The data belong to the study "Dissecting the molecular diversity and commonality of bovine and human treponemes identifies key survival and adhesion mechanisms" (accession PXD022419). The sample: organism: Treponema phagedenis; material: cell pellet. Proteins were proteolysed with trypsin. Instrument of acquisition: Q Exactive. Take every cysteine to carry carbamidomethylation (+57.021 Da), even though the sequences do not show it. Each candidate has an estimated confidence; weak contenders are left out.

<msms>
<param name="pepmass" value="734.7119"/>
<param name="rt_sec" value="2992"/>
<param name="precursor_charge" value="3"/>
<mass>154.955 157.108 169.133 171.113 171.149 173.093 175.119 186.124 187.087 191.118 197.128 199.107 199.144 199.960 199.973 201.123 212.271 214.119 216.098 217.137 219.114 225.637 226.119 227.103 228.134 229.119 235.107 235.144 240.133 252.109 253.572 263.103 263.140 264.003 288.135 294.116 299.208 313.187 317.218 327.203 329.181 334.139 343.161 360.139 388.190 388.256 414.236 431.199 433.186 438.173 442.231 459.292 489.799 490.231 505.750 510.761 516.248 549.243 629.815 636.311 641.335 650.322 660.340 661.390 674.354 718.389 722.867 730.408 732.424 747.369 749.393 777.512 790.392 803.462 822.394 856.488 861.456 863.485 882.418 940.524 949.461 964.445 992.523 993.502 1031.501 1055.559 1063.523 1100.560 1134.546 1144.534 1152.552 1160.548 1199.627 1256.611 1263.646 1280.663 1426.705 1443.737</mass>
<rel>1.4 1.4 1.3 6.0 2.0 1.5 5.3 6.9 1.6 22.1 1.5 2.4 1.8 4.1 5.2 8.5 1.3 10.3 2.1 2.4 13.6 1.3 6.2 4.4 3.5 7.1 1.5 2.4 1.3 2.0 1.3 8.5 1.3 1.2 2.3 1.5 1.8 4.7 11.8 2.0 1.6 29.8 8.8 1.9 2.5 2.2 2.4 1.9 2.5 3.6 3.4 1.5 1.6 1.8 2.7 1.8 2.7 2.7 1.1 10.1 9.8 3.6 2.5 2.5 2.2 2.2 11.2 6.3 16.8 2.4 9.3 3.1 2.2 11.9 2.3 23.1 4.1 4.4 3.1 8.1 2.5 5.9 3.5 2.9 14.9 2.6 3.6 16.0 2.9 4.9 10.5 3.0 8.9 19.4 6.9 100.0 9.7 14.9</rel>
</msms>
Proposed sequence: AFDLNVVYPENHAATTAAK[Acetyl]K
Confidence: 85%
Not ruled out: something else, probability 15%
Mods: acetylation on K19
Elemental formula: C99H152N26O31
Calculated mass: 2201.1117 Da
Intensity explained: 56%
Bonds covered: 12 of 19
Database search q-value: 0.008
Protein match: 2-hydroxyacyl-CoA dehydratase subunit D (fldB, A0A0B7GS50)
Neutral mass: 2201.114 Da
Order not fixed by the main ion series: A1-F2, L4-V6, P9-N11, K19-K20
Matched peaks: internal VV-CO at 171.149, internal AT at 173.093, internal NV-CO at 186.124, a2 at 191.118, internal PE-CO at 199.107, internal VV at 199.144, internal DL-CO at 201.123, internal NV at 214.119, b2 at 219.114, internal PE at 227.103, internal LN at 228.134, internal DL at 229.119, internal FD-CO at 235.107, internal VY-CO at 235.144, internal NH at 252.109, internal FD at 263.103, internal VY at 263.140, y2-H2O at 299.208, internal NVV at 313.187, y2 at 317.218, internal LNV at 327.203, b3 at 334.139, internal DLN at 343.161, y3 at 388.256, internal TAAK[Acetyl] at 414.236, internal DLNV at 442.231, y4 at 459.292, internal FDLN at 490.231, internal PENHA at 549.243, b6 at 660.340, y6 at 661.390, y7 at 732.424, y8 at 803.462, y9 at 940.524, y18 2+ at 992.523, y12-NH3 at 1263.646, y12 at 1280.663, y13-NH3 at 1426.705, y13 at 1443.737